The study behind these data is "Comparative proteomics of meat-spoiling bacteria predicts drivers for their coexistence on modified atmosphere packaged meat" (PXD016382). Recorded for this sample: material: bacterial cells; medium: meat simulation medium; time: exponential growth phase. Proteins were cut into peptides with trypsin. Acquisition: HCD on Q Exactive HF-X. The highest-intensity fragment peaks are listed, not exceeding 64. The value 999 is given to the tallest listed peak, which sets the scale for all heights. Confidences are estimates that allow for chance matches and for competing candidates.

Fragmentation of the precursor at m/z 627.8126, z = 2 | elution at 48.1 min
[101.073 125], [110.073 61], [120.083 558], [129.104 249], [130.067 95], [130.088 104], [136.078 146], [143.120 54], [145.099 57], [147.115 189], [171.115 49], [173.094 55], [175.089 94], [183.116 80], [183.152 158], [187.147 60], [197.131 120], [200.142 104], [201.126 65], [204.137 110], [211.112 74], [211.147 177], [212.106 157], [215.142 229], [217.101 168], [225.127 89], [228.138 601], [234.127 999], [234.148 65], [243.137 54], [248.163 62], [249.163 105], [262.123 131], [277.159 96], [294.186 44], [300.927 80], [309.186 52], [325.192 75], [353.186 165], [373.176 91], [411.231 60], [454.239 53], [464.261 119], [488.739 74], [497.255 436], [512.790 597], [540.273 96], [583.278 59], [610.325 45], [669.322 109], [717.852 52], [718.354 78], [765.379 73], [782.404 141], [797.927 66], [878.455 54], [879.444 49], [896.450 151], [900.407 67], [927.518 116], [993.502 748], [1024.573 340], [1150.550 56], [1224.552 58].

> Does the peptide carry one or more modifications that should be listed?
No.

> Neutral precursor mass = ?
From (m/z − 1.00728) × 2 we get 1253.611 Da.

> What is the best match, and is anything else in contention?
NFPNLEEYTK
How sure: very high, 99%
Alternative assignments: none found

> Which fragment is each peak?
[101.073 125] unknown, [110.073 61] unknown, [120.083 558] F immonium, [129.104 249] y1-H2O, [130.067 95] unknown, [130.088 104] y1-NH3, [136.078 146] Y immonium, [143.120 54] unknown, [145.099 57] unknown, [147.115 189] y1, [171.115 49] unknown, [173.094 55] unknown, [175.089 94] unknown, [183.116 80] unknown, [183.152 158] unknown, [187.147 60] unknown, [197.131 120] unknown, [200.142 104] internal-NL-CO, [201.126 65] unknown, [204.137 110] unknown, [211.112 74] unknown, [211.147 177] unknown, [212.106 157] internal-PN, [215.142 229] internal-LE-CO, [217.101 168] unknown, [225.127 89] internal-LE-H2O, [228.138 601] internal-NL, [234.127 999] a2, [234.148 65] unknown, [243.137 54] internal-LE, [248.163 62] y2, [249.163 105] unknown, [262.123 131] b2, [277.159 96] unknown, [294.186 44] unknown, [300.927 80] unknown, [309.186 52] unknown, [325.192 75] internal-PNL, [353.186 165] unknown, [373.176 91] unknown, [411.231 60] y3, [454.239 53] internal-PNLE, [464.261 119] unknown, [488.739 74] y8-NH3++, [497.255 436] y8++, [512.790 597] unknown, [540.273 96] y4, [583.278 59] internal-PNLEE, [610.325 45] unknown, [669.322 109] y5, [717.852 52] unknown, [718.354 78] unknown, [765.379 73] y6-NH3, [782.404 141] y6, [797.927 66] unknown, [878.455 54] unknown, [879.444 49] unknown, [896.450 151] y7, [900.407 67] unknown, [927.518 116] unknown, [993.502 748] y8, [1024.573 340] unknown, [1150.550 56] unknown, [1224.552 58] unknown.

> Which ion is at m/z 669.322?
What appears at m/z 669.322 is y5, namely the last 5 residues (EEYTK), charge 1+.

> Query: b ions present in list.
b2.

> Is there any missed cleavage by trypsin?
The peptide contains none.

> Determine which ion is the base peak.
m/z 234.127 is assigned as a2, that is, the first 2 residues (NF), charge 1+, minus CO.